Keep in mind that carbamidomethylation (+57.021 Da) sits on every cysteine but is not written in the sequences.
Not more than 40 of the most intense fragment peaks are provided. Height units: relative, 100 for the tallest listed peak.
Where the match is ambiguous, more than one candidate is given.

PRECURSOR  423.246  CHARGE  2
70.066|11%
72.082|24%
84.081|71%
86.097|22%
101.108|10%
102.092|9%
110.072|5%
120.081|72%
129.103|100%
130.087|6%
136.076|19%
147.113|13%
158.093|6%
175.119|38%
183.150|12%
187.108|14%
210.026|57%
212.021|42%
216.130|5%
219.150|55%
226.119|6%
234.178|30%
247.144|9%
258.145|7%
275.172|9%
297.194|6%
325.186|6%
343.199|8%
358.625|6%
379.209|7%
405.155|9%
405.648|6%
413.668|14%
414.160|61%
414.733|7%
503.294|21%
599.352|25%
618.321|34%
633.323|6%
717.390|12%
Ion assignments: 147.113 is y_1, 275.172 is y_2, 599.352 is y_6, 247.144 is b_2, 129.103 is y_1-H2O, 130.087 is y_1-NH3, 258.145 is y_2-NH3, 219.150 is a_2, 414.733 is prec-NH3(2+), 226.119 is int(GPA), 325.186 is int(VGPA), 70.066 is imm. P, 72.082 is imm. V, 84.081 is imm. K-NH3, 101.108 is imm. K, 120.081 is imm. F
Suggested sequence: FVGPAVQK
Estimated confidence: 90%
Lower-ranked matches: none found
Chemical formula: C40H64N10O10 | Theoretical neutral mass: 844.4807 Da | Matched intensity: 49% | Backbone bonds with an ion: 3 of 7 | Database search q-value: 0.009 | Protein: Uncharacterized protein (Esi_0024_0181, D8LJB3) | Residues: 268-275

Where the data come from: Organism: Ectocarpus siliculosus. Experimental condition: strain: Ec32; material: histones from isolated nuclei; extract: acid-extracted histones, SDS-PAGE gel band, protease digest. The digesting enzyme was trypsin. These are HCD spectra acquired on Q Exactive HF-X.